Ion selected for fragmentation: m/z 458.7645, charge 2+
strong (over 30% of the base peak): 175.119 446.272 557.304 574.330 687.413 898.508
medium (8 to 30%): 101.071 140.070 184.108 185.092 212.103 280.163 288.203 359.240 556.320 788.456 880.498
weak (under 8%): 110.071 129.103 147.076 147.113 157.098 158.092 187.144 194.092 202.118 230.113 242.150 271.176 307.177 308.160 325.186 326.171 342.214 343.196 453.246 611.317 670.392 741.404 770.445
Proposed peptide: QTLQSAIR (confidence 0.99)
Precursor mass error: +0.7 ppm; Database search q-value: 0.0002; Measured neutral mass: 915.514 Da
Peaks accounted for:
574.33 y5
446.27 y4
687.41 y6
557.30 y5-NH3
175.12 y1
788.46 y7
212.10 b2-H2O
556.32 y5-H2O
359.24 y3
101.07 a1
288.20 y2
242.15 internal LQ
271.18 y2-NH3
230.11 b2
325.19 b3-H2O
202.12 a2
670.39 y6-NH3
770.45 y7-H2O
158.09 y1-NH3
343.20 b3
453.25 b4-H2O
326.17 b3-NH3
342.21 y3-NH3
611.32 b6-H2O

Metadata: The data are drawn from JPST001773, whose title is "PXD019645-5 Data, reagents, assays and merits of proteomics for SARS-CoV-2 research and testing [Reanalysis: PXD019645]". The protein sample was treated with trypsin for digestion. Data acquired on Orbitrap Fusion Lumos.